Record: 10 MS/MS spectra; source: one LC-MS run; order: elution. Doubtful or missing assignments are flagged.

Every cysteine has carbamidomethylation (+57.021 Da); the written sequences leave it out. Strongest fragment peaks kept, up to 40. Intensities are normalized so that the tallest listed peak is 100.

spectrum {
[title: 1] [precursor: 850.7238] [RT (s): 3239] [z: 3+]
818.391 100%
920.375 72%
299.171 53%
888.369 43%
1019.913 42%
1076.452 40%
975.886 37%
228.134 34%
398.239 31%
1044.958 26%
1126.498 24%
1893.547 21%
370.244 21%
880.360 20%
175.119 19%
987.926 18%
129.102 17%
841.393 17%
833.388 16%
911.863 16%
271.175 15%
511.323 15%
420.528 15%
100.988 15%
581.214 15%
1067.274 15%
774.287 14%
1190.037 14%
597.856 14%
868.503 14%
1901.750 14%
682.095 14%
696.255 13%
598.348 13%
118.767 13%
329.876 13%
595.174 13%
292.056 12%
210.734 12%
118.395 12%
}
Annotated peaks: 581.214 (y_4+), 696.255 (y_5+), 880.360 (y_7+), 920.375 (y_16++), 1019.913 (y_18++), 1076.452 (y_19++), 228.134 (b_3+), 299.171 (b_4+), 398.239 (b_5+), 511.323 (b_6+), 129.102 (y_1-H2O+), 888.369 (y_16-CH4SO++), 911.863 (y_16-NH3++), 975.886 (y_17-NH3++), 987.926 (y_18-CH4SO++), 271.175 (a_4+), 370.244 (a_5+)
ID: AGVAVIAQPGGSM[Oxidation]RDQDAIDCCNK picked at isotope +1 (leaning, 65%) / AGVAVIAQP[Oxidation]GGSMRDQDAIDCCNK picked at isotope +1 (doubtful, 25%)

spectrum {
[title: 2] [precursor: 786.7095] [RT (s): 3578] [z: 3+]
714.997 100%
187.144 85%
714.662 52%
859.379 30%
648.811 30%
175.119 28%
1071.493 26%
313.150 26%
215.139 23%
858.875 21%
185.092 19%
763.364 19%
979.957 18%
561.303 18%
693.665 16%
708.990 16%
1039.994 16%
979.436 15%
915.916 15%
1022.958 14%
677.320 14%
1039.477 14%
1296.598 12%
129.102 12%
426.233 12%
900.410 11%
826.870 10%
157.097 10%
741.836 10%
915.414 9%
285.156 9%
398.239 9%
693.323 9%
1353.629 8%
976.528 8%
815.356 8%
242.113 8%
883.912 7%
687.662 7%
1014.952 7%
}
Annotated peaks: 175.119 (y_1+), 561.303 (y_5+), 763.364 (y_7+), 900.410 (y_8+), 1296.598 (y_12+), 648.811 (y_12++), 1353.629 (y_13+), 677.320 (y_13++), 741.836 (y_14++), 815.356 (y_15++), 858.875 (y_16++), 915.414 (y_17++), 979.436 (y_19++), 1022.958 (y_20++), 1071.493 (y_21++), 714.662 (y_21+++), 215.139 (b_2+), 826.870 (y_16-CH4SO++), 187.144 (a_2+), 157.097 (internal PS-CO), 185.092 (internal PS), 242.113 (internal PSG), 313.150 (internal PSGA), 426.233 (internal PSGAL), 714.997 (y_21+++ 13C), 859.379 (y_16++ 13C), 915.916 (y_17++ 13C)
ID: TLPSGALSM[Oxidation]EGPPTTHSDTGIDR picked at isotope +2 (confident, 99%)
Modified residues: oxidation on M9 | Organism: Marchantia polymorpha

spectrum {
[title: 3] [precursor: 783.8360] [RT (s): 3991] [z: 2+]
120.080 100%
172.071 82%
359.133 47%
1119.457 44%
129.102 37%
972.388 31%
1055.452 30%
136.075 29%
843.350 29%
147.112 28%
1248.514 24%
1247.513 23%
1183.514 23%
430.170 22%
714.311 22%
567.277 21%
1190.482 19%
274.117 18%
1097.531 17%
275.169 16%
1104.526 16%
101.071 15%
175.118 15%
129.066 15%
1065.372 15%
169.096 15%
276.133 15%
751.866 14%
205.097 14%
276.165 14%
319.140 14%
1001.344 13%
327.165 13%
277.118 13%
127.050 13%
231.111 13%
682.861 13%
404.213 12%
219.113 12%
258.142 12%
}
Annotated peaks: 147.112 (y_1+), 275.169 (y_2+), 404.213 (y_3+), 567.277 (y_4+), 714.311 (y_5+), 843.350 (y_6+), 972.388 (y_7+), 1119.457 (y_8+), 1190.482 (y_9+), 1247.513 (y_10+), 172.071 (b_2+), 319.140 (b_3+), 129.102 (y_1-H2O+), 258.142 (y_2-NH3+), 1183.514 (y_10-CH4SO+), 359.133 (b_4-NH3+), 430.170 (b_5-NH3+), 129.066 (internal GA), 205.097 (internal FG), 219.113 (internal AF), 276.133 (internal FGA), 277.118 (internal FE), 101.071 (imm(Q)), 120.080 (imm(F)), 136.075 (imm(Y)), 1248.514 (y_10+ 13C)
ID: GNFGAFEEM[Oxidation]YEQK picked at isotope +1 (confident, 99%)
Modified residues: oxidation on M9 | Organism: Marchantia polymorpha

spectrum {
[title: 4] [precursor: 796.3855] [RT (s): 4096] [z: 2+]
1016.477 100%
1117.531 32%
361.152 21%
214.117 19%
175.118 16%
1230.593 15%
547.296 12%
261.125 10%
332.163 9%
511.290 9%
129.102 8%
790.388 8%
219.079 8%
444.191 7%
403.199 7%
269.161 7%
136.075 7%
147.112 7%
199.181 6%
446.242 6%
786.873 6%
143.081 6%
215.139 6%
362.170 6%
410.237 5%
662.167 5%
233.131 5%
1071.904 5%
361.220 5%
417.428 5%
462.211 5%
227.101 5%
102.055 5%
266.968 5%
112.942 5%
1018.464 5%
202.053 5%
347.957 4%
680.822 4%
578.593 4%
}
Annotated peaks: 175.118 (y_1+), 361.220 (y_3+), 547.296 (y_4+), 790.388 (y_6+), 1016.477 (y_8+), 1117.531 (y_9+), 1230.593 (y_10+), 143.081 (b_2+), 214.117 (b_3+), 361.152 (b_4+), 680.822 (y_11-NH3++), 410.237 (b_5-CH4SO+), 786.873 (precursor-H2O++), 215.139 (internal LT), 219.079 (internal AM[Oxidation]), 227.101 (internal PE), 233.131 (internal M[Oxidation]L-CO), 261.125 (internal M[Oxidation]L), 332.163 (internal AM[Oxidation]L), 362.170 (internal M[Oxidation]LT), 403.199 (internal AAM[Oxidation]L), 102.055 (imm(E))
ID: AAAM[Oxidation]LTPEQDWSVR picked at isotope +1 (confident, 99%)
Modified residues: oxidation on M4

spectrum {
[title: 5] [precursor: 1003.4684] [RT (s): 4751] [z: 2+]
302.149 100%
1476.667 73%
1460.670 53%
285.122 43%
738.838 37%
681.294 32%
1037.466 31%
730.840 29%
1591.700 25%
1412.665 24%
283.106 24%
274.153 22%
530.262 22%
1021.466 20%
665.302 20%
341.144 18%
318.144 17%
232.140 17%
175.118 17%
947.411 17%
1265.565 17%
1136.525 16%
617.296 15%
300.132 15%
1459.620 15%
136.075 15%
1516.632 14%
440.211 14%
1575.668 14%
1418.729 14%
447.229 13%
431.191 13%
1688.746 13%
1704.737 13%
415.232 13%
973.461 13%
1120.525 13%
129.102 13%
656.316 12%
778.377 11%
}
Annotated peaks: 175.118 (y_1+), 447.229 (y_4+), 681.294 (y_6+), 1037.466 (y_9+), 1136.525 (y_10+), 1265.565 (y_11+), 1476.667 (y_13+), 738.838 (y_13++), 1591.700 (y_14+), 302.149 (b_2+), 415.232 (b_3+), 530.262 (b_4+), 1412.665 (b_12+), 617.296 (y_6-CH4SO+), 973.461 (y_9-CH4SO+), 274.153 (a_2+), 341.144 (internal PNE), 431.191 (internal W[Oxidation]LD), 440.211 (internal LDPN)
ID: VW[Oxidation]LDPNEVNEISM[Oxidation]ANSR (leaning, 70%)

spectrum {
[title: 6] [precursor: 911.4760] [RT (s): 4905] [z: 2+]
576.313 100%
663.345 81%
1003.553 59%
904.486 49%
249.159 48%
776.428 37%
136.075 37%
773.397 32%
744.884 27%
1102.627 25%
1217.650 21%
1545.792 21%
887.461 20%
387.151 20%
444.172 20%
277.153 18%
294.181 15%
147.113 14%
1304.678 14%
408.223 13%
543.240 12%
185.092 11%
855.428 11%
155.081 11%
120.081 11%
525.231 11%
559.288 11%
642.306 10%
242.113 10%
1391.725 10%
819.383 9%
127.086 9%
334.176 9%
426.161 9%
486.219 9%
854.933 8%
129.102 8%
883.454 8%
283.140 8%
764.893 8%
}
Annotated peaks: 147.113 (y_1+), 294.181 (y_2+), 408.223 (y_3+), 576.313 (y_5+), 663.345 (y_6+), 776.428 (y_7+), 904.486 (y_8+), 1003.553 (y_9+), 1102.627 (y_10+), 1217.650 (y_11+), 1304.678 (y_12+), 1391.725 (y_13+), 744.884 (y_14++), 1545.792 (y_15+), 773.397 (y_15++), 854.933 (y_16++), 277.153 (b_2+), 334.176 (b_3+), 819.383 (b_8+), 129.102 (y_1-H2O+), 559.288 (y_5-NH3+), 887.461 (y_8-NH3+), 249.159 (a_2+), 127.086 (internal GP-CO), 155.081 (internal GP), 185.092 (internal PS), 242.113 (internal GPS), 283.140 (internal PAN), 387.151 (internal PSSD), 486.219 (internal PSSDV), 120.081 (imm(F)), 136.075 (imm(Y)), 855.428 (y_16++ 13C)
ID: LYGPSSDVVQLSPANFK (confident, 99%)
Modified residues: none | Mass error: +3.6 ppm

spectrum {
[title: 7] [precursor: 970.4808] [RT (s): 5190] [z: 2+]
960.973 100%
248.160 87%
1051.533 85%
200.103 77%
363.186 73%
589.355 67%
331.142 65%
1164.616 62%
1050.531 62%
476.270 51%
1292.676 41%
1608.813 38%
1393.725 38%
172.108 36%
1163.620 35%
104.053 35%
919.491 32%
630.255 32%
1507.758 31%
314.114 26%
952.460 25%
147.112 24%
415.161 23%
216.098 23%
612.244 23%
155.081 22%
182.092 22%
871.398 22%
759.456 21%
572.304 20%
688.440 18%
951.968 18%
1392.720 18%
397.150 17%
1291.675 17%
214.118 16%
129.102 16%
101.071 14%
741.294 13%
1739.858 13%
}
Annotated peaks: 147.112 (y_1+), 248.160 (y_2+), 363.186 (y_3+), 476.270 (y_4+), 589.355 (y_5+), 759.456 (y_7+), 919.491 (y_8+), 1050.531 (y_9+), 1163.620 (y_10+), 1291.675 (y_11+), 1392.720 (y_12+), 200.103 (b_2+), 331.142 (b_3+), 129.102 (y_1-H2O+), 182.092 (b_2-H2O+), 314.114 (b_3-NH3+), 415.161 (b_4-NH3+), 630.255 (b_6-NH3+), 871.398 (b_8-NH3+), 101.071 (a_1+), 172.108 (a_2+), 216.098 (internal TN), 104.053 (imm(M)), 1051.533 (y_9+ 13C), 1164.616 (y_10+ 13C), 1292.676 (y_11+ 13C), 1393.725 (y_12+ 13C)
ID: QAMTNTQIMCAVLLDTK picked at isotope +2 (leaning, 80%) / QAMTN[Deamidated]TQIMCAVLLDTK picked at isotope +1 (doubtful, 20%)

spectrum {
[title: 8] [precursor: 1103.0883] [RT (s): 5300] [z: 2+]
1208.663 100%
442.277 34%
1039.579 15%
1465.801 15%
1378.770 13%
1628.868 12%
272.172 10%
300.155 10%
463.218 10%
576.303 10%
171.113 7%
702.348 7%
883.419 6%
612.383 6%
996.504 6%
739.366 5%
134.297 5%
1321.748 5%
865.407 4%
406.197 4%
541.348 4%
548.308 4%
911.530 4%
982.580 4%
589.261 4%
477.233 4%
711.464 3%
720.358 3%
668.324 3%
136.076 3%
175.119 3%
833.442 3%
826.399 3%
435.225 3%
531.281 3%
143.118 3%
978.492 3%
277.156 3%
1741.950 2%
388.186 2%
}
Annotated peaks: 175.119 (y_1+), 442.277 (y_4+), 541.348 (y_5+), 612.383 (y_6+), 911.530 (y_9+), 1208.663 (y_12+), 1321.748 (y_13+), 1378.770 (y_14+), 1465.801 (y_15+), 1628.868 (y_16+), 1741.950 (y_17+), 171.113 (b_2+), 300.155 (b_3+), 463.218 (b_4+), 576.303 (b_5+), 739.366 (b_6+), 826.399 (b_7+), 883.419 (b_8+), 996.504 (b_9+), 865.407 (b_8-H2O+), 978.492 (b_9-H2O+), 143.118 (a_2+), 435.225 (a_4+), 548.308 (a_5+), 277.156 (internal YL), 388.186 (internal EYL-H2O), 406.197 (internal EYL), 136.076 (imm(Y))
ID: AVEYLYSGIPEAAEVAVPVAR picked at isotope +1 (confident, 99%)
Modified residues: none

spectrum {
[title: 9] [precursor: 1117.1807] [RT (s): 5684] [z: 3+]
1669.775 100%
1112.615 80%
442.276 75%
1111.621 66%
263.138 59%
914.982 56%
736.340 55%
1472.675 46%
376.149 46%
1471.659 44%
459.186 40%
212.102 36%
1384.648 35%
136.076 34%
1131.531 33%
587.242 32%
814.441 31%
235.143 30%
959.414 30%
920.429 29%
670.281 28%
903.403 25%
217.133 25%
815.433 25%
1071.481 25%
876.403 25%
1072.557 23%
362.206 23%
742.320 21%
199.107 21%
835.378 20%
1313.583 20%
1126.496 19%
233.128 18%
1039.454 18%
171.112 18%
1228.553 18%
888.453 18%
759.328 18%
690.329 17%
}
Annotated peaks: 690.329 (y_6+), 876.403 (y_7+), 1039.454 (y_8+), 1126.496 (y_9+), 1471.659 (y_12+), 736.340 (y_12++), 1669.775 (y_14+), 835.378 (y_14++), 263.138 (b_2+), 362.206 (b_3+), 920.429 (b_8+), 1131.531 (b_10+), 903.403 (b_8-NH3+), 235.143 (a_2+), 376.149 (internal PYD), 587.242 (internal PNPYD), 136.076 (imm(Y)), 1472.675 (y_12+ 13C)
ID: VYVTNDDLPNPYDTAPTPFTSYWEAEVDK picked at isotope +2 (fairly confident, 90%)
Modified residues: none | Organism: Marchantia polymorpha

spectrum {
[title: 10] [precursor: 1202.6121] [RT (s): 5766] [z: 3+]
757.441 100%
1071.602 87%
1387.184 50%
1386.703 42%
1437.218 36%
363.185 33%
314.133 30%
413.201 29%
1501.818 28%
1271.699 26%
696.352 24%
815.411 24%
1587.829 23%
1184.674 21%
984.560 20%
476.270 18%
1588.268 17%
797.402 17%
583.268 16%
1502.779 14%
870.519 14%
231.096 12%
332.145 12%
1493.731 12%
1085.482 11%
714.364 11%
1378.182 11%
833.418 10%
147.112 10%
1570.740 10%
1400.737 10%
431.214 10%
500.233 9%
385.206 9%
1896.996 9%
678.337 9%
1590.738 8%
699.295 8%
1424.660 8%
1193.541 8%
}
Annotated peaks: 147.112 (y_1+), 363.185 (y_3+), 476.270 (y_4+), 757.441 (y_7+), 870.519 (y_8+), 984.560 (y_9+), 1071.602 (y_10+), 1184.674 (y_11+), 1271.699 (y_12+), 1400.737 (y_13+), 1501.818 (y_14+), 1386.703 (y_26++), 1437.218 (y_27++), 1493.731 (y_28++), 1587.829 (y_30++), 231.096 (b_2+), 332.145 (b_3+), 431.214 (b_4+), 833.418 (b_8+), 1424.660 (b_27++), 1378.182 (y_26-NH3++), 314.133 (b_3-H2O+), 413.201 (b_4-H2O+), 500.233 (b_5-H2O+), 714.364 (b_7-H2O+), 815.411 (b_8-H2O+), 699.295 (internal PNEDDK)
ID: ETTVSTLTPNEDDKALSDSVTESISNLPALLSEK picked at isotope +1 (fairly confident, 90%)
Modified residues: none

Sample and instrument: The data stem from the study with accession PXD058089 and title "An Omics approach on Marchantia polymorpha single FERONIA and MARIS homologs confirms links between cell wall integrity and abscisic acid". The origin of the sample is Marchantia polymorpha. Experimental condition: run type: fraction series; material: thallus with rhizoids; pooled conditions: Tak-1, Tak-2, Mpfer-1, Mpmri-1; extract: strong cation exchange fractionation; fraction: SCX fraction 6. Cleaved with trypsin. Acquisition: HCD on Q Exactive Plus.